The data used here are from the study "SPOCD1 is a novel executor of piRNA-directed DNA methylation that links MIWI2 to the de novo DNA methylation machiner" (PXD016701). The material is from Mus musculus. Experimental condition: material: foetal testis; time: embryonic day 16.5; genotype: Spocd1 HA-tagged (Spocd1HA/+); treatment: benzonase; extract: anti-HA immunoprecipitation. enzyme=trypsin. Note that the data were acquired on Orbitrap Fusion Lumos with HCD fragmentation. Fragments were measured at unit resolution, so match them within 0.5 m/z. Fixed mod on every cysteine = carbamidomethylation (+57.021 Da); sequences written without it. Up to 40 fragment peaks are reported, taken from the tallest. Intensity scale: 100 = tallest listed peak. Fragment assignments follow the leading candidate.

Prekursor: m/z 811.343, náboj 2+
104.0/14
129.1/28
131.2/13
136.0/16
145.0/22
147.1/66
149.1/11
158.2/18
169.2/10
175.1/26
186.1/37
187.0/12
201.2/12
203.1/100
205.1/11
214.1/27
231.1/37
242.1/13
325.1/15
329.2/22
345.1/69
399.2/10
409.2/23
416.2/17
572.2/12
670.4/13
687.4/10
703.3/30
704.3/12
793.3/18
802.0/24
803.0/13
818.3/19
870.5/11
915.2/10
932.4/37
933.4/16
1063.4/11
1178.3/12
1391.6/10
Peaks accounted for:
* 175.1 = y1
* 409.2 = y3
* 572.2 = y4
* 703.3 = y5
* 818.3 = y6
* 932.4 = y7
* 1063.4 = y8
* 1178.3 = y9
* 1391.6 = y11
* 231.1 = b2
* 345.1 = b3
* 158.2 = y1-NH3
* 687.4 = y11-H2O 2+
* 214.1 = b2-NH3
* 203.1 = a2
* 416.2 = a4
* 136.0 = Imm-Y
* 704.3 = y5 13C
* 933.4 = y7 13C
Proposed sequence: MVNVDMNDMYAYR 99%
PTMs: none
Protein: 1-phosphatidylinositol 4,5-bisphosphate phosphodiesterase delta-3 (Plcd3, Q8K2J0)
Taxon: Mus musculus
Observed mass: 1620.671 Da